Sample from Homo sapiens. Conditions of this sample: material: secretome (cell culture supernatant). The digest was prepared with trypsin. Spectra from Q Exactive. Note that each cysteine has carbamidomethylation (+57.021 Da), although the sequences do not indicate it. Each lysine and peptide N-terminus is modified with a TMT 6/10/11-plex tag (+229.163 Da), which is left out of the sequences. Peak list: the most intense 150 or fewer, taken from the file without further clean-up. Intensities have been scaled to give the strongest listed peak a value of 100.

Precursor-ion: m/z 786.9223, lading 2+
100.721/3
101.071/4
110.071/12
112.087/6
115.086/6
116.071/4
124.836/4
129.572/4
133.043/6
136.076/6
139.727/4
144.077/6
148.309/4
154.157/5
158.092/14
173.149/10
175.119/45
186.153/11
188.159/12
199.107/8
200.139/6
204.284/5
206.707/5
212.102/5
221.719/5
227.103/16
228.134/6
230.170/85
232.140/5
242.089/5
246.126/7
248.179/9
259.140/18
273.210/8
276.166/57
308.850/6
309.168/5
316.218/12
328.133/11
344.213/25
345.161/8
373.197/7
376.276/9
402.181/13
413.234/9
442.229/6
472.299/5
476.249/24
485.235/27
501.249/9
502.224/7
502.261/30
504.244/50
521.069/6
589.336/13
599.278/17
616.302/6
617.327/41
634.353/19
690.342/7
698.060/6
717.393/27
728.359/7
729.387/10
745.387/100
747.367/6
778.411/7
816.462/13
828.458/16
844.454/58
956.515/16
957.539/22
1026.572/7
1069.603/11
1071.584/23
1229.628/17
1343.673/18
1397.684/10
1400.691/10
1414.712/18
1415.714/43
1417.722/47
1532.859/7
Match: NCLQVLNPETR
Est. probability: 99%
Mods: only the fixed ones
Elemental formula: C63[13C]4H114N19[15N]O21S
Monoisotopic mass: 1571.8293 Da
Share of listed intensity explained: 68%
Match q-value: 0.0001
Protein: Rab9 effector protein with kelch motifs (RABEPK, Q7Z6M1)
Protein positions: 114-124
Organism: Homo sapiens
Precursor neutral mass: 1571.830 Da
Order not shown by the fragments: P8-E9
Fragment matches: b(4) at 745.39, cleaved tag at 230.17, b(5) at 844.45, y(2) at 276.17, b(2) at 504.24, y(1) at 175.12, b(3) at 617.33, y(4) at 502.26, a(4) at 717.39, y(4)-NH3 at 485.24, b(1) at 344.21, a(2) at 476.25, b(7) at 1071.58, b(6) at 957.54, y(2)-NH3 at 259.14, y(5)-NH3 at 599.28, y(10) at 1229.63, y(7) at 828.46, PE internal at 227.10, y(8) at 956.52, y(1)-NH3 at 158.09, a(3) at 589.34, a(5) at 816.46, CLQ internal at 402.18, a(1) at 316.22, y(9) at 1069.60, y(6) at 729.39, CLQV internal at 501.25, PE-CO internal at 199.11, precursor-NH3^2+ at 778.41, b(4)-NH3 at 728.36, immonium R-NH3 at 112.09, y(5) at 616.30, QV internal at 228.13, immonium C(cam) at 133.04, QV-CO internal at 200.14, NP internal at 212.10, immonium Q at 101.07